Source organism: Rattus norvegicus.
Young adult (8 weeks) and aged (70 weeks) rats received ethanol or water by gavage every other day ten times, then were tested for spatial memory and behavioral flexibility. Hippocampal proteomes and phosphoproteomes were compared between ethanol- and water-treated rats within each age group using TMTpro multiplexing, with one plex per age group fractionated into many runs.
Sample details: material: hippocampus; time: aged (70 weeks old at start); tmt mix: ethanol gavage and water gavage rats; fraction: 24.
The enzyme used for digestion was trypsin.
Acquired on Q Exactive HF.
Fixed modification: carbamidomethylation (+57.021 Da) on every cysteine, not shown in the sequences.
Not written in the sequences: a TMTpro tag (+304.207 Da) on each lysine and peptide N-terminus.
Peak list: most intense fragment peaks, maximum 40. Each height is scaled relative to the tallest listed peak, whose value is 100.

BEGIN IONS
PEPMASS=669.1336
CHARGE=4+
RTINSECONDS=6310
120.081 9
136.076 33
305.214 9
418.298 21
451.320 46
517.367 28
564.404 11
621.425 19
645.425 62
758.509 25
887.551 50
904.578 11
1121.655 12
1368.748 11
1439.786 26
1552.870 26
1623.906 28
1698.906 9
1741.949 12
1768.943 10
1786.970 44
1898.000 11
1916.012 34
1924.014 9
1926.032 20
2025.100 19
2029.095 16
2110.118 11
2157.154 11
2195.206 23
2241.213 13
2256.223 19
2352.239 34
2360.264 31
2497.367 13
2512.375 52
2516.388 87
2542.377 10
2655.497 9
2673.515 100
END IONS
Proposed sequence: no reliable match